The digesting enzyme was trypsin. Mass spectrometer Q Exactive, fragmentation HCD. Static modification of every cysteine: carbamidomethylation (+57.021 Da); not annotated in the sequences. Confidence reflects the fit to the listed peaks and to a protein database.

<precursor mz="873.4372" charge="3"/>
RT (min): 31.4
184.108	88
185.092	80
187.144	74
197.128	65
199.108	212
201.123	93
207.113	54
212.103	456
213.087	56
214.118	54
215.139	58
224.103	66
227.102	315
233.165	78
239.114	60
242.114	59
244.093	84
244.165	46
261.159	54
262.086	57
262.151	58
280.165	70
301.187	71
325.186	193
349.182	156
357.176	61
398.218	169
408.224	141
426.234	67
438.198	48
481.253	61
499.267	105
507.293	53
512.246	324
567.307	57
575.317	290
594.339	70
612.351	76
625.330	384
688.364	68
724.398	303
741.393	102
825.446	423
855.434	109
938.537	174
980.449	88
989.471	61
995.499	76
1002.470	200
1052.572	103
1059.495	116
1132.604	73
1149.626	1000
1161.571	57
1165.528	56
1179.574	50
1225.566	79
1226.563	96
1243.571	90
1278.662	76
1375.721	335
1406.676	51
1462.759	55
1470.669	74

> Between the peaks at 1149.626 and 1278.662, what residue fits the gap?
Taking the difference yields 129.036, in agreement with glutamate (E), residue mass 129.043.

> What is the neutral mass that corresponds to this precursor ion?
2617.290 Da, i.e. (m/z − 1.00728) × 3.

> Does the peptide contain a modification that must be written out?
The answer is yes: oxidation on M8.

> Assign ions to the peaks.
1149.626 y10; 212.103 internal PN; 825.446 y7; 625.330 y5; 1375.721 y12; 512.246 y4; 227.102 internal PE; 724.398 y6; 575.317 y10^2; 199.108 internal PE-CO; 1002.470 b8; 325.186 internal PNL; 938.537 y8; 398.218 b3; 349.182 y3; 1059.495 b9; 855.434 b7; 499.267 b4; 1052.572 y9; 741.393 b6; 1226.563 b11-H2O 13C; 201.123 internal TV; 1243.571 b11; 184.108 internal PN-CO; 244.093 internal EN; 185.092 internal PS; 1225.566 b11-H2O; 233.165 a2; 995.499 b9-CH4SO; 612.351 b5; 1278.662 y11; 187.144 internal TL-CO; 1132.604 y10-NH3; 594.339 b5-H2O; 688.364 y12^2; 426.234 internal PNLT; 224.103 internal GPS-H2O; 197.128 internal TL-H2O; 357.176 internal LEN; 481.253 b4-H2O; 239.114 internal HT; 242.114 internal GPS; 215.139 internal TL; 262.151 y2; 262.086 internal NM(ox); 1462.759 y13; 261.159 b2; 1179.574 y21^2; 438.198 internal PEPN

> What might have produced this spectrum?
FLHTLENM(ox)GPSPEPNLTVLYSSR
Confidence in the match: confident

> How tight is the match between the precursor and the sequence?
We calculate m/z 873.4355, so the error is +2.0 ppm.

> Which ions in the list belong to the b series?
b2, b3, b4, b5, b6, b7, b8, b9 and b11.

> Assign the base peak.
Ion y10 is the peak at m/z 1149.626: the last 10 residues (PNLTVLYSSR), charge 1+.